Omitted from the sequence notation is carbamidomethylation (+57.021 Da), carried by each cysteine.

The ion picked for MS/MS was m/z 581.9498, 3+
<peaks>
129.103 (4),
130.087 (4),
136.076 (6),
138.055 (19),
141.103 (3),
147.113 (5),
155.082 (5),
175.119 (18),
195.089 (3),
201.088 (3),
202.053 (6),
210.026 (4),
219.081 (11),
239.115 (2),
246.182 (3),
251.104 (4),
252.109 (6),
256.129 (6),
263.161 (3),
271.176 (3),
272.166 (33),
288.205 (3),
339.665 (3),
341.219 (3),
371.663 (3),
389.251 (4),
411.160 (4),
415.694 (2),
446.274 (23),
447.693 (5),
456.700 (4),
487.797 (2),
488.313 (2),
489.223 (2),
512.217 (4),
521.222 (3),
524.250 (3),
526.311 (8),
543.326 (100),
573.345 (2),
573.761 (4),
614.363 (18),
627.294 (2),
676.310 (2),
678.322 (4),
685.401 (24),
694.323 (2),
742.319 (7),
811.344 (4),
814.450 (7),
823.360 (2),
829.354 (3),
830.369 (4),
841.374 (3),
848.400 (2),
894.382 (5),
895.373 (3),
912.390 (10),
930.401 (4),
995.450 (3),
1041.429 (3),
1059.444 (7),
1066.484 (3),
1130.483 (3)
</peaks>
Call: AM[Oxidation]IGHTDSTEAAPGTIR - almost certain
PTMs: oxidation on M2
Calculated monoisotopic mass: 1742.8257 Da
Precursor mass error: +1.0 ppm
Explained intensity: 73%
Cleavages seen: 12 of 16
Order not fixed by the main ion series: A1-M2, I3-T6
Fragment assignments: 175.119 -> y1; 288.205 -> y2; 389.251 -> y3; 446.274 -> y4; 543.326 -> y5; 272.166 -> y5^2; 614.363 -> y6; 685.401 -> y7; 814.450 -> y8; 219.081 -> b2; 627.294 -> b6; 742.319 -> b7; 371.663 -> b7^2; 829.354 -> b8; 930.401 -> b9; 1059.444 -> b10; 1130.483 -> b11; 271.176 -> y2-NH3; 263.161 -> y5-H2O^2; 155.082 -> b2-CH4SO; 678.322 -> b7-CH4SO; 811.344 -> b8-H2O; 912.390 -> b9-H2O; 456.700 -> b9-H2O^2; 995.450 -> b10-CH4SO; 1041.429 -> b10-H2O; 521.222 -> b10-H2O^2; 1066.484 -> b11-CH4SO; 195.089 -> internal GH; 201.088 -> internal EA; 239.115 -> internal HT; 256.129 -> internal PGT; 411.160 -> internal GHTD

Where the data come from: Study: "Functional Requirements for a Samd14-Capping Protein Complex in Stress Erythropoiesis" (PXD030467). The sample: organism: Mus musculus; material: G1E-ΔEnh cells, anti-HA pulldown. Source instrument: Q Exactive.